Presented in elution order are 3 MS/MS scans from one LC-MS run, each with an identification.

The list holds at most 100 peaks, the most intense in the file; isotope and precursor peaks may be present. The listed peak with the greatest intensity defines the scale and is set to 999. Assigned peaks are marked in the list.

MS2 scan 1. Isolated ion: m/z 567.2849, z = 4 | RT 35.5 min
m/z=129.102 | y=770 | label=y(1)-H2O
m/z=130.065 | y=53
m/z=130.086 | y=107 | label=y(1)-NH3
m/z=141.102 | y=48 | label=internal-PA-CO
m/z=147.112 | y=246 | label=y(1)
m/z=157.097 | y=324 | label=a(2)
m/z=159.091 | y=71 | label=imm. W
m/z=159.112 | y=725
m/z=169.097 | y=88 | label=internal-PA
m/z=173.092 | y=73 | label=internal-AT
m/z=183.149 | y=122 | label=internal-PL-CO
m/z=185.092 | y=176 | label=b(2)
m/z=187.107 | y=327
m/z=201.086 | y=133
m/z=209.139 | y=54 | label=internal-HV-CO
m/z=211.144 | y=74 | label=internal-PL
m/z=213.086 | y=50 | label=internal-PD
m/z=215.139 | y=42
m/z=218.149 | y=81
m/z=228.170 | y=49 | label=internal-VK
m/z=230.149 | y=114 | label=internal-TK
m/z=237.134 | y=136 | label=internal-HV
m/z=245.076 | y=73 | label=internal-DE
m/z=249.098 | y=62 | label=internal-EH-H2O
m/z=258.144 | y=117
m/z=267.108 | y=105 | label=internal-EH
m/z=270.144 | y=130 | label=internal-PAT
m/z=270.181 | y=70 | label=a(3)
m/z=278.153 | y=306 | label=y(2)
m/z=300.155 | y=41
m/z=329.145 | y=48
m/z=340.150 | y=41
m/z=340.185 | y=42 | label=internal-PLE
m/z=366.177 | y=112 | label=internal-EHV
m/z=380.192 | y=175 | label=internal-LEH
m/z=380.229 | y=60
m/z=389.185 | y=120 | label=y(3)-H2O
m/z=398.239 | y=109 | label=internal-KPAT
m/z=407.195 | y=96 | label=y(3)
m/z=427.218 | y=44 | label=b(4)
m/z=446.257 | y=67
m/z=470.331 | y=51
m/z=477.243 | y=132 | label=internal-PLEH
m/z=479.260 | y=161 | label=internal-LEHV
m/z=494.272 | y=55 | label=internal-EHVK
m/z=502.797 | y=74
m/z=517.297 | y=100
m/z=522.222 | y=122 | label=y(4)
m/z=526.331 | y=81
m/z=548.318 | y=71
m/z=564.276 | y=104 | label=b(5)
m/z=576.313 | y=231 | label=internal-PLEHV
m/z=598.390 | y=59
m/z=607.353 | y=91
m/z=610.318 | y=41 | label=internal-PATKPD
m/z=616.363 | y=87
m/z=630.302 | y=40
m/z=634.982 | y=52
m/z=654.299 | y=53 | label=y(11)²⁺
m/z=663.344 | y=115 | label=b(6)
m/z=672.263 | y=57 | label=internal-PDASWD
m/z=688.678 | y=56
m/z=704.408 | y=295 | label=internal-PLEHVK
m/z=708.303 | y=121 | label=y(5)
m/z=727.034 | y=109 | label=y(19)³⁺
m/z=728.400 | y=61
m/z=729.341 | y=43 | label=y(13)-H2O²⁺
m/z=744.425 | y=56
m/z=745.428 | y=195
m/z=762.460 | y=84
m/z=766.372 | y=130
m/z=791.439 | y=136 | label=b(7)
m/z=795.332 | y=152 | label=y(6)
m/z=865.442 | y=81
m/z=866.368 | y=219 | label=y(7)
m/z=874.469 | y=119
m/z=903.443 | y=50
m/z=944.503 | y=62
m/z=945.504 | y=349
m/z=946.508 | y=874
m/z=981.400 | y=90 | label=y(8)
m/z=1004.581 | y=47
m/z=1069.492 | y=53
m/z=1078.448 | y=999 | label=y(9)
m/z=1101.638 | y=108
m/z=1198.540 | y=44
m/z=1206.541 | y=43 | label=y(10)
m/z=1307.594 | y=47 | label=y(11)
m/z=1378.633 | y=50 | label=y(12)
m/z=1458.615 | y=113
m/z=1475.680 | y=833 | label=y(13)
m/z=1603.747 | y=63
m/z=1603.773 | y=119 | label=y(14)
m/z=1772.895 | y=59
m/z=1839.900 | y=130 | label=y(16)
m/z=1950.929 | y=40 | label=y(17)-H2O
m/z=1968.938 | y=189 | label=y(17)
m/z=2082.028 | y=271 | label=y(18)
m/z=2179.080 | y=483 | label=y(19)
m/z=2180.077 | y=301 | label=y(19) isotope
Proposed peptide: SPLEHVKPATKPDASWDEMK [0.99]

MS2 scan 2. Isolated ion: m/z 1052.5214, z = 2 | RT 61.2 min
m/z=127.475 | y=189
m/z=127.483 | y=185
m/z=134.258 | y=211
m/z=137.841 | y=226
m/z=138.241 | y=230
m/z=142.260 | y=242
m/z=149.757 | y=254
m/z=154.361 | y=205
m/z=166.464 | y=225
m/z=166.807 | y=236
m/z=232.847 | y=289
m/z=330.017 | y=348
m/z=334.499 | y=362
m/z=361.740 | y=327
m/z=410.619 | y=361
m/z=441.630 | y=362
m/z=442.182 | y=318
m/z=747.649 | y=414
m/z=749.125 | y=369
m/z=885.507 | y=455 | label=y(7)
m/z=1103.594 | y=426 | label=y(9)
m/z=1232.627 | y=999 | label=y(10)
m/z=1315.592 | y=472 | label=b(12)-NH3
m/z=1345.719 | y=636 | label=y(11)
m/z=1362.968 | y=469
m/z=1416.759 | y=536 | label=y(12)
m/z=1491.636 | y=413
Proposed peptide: SEQSQQAIESMIQQQLQK [0.90]

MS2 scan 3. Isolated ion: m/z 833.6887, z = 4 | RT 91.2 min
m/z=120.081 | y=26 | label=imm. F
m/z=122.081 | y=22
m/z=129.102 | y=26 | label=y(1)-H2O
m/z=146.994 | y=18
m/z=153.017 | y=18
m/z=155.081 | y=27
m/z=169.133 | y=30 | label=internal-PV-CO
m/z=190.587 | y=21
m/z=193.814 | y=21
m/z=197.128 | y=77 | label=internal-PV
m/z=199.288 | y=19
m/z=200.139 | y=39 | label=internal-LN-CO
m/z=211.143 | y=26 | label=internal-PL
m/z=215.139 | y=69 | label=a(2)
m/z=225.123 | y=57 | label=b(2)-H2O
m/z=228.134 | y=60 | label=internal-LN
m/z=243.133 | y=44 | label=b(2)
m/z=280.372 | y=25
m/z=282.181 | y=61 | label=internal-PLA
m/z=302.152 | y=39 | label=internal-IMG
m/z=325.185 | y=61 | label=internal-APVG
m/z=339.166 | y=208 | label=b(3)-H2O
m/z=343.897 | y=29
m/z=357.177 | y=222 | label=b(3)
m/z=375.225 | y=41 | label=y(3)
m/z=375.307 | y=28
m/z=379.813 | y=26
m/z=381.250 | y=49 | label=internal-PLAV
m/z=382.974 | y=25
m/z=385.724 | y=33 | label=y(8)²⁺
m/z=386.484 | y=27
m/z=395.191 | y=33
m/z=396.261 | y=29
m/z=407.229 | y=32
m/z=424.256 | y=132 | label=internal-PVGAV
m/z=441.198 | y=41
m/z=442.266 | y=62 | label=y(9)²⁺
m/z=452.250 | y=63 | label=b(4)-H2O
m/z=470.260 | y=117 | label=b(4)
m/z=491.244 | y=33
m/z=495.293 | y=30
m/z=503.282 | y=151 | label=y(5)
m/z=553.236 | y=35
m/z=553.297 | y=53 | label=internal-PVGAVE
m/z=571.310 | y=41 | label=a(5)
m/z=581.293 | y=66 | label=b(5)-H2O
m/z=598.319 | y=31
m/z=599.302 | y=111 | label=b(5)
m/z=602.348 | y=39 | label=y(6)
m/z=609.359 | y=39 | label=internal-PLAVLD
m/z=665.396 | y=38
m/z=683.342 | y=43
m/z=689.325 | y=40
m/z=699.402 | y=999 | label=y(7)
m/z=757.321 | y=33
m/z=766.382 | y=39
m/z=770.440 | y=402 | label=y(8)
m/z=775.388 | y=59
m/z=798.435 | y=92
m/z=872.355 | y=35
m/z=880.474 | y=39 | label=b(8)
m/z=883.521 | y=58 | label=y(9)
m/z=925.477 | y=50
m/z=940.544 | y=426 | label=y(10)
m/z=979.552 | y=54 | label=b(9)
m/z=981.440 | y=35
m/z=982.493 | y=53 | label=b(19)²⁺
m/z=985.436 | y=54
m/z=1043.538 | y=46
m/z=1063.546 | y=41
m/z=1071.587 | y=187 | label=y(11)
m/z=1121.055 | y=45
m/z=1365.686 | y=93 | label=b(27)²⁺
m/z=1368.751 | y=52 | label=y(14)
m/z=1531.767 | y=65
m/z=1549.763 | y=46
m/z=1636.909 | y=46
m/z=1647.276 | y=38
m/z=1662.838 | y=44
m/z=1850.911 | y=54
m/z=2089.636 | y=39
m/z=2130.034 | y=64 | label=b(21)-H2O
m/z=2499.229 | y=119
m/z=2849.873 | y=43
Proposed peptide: ELNIEPLAVLDGFGSHGVDPSIMGIAPVGAVEK [0.90]

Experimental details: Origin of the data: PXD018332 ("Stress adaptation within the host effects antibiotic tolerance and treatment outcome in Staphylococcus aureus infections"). The sample material stems from Staphylococcus aureus. Recorded for this sample: extract: insoluble protein fraction, trypsin digest. Enzyme used for proteolysis: trypsin. The mass spectrometer was Q Exactive.